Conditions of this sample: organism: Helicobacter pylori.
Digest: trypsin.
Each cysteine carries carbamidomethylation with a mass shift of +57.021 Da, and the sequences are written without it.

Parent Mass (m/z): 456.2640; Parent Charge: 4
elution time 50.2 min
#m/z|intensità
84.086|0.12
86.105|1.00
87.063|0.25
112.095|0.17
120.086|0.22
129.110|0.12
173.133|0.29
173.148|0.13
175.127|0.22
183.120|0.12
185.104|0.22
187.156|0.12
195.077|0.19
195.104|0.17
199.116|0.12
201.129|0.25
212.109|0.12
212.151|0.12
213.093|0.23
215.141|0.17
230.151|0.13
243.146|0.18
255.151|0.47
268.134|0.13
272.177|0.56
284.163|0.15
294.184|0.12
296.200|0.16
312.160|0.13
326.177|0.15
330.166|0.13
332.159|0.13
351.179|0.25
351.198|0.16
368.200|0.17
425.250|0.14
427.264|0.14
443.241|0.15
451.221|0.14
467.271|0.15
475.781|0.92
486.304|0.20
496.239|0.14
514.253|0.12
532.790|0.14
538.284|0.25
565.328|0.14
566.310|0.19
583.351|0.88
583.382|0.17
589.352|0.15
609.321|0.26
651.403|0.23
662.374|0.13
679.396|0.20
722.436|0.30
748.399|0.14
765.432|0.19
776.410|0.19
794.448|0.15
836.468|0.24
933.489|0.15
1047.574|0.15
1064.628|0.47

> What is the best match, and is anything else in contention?
LSLETTLNPNRPTIPR
Match confidence: 99%

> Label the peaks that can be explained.
173.133 a(2), 183.120 b(2)-H2O, 201.129 b(2), 212.109 int. NP, 215.141 int. TL, 255.151 y(2)-NH3, 272.177 y(2), 296.200 b(3)-H2O, 312.160 int. SLE-H2O, 330.166 int. SLE, 425.250 b(4)-H2O, 427.264 y(7) 2+, 443.241 b(4), 467.271 y(8)-NH3 2+, 475.781 y(8) 2+, 486.304 y(4), 532.790 y(9) 2+, 565.328 y(5)-H2O, 566.310 y(5)-NH3, 583.351 y(5), 589.352 y(10) 2+, 679.396 int. PNRPTI, 722.436 y(6)-NH3, 836.468 y(7)-NH3, 933.489 y(8)-NH3, 1047.574 y(9)-NH3, 1064.628 y(9)

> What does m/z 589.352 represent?
The peak at m/z 589.352 is y(10) 2+: the last 10 residues (LNPNRPTIPR), charge 2+.

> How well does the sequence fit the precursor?
Compared with the calculated m/z (456.2600), the error amounts to +8.8 ppm.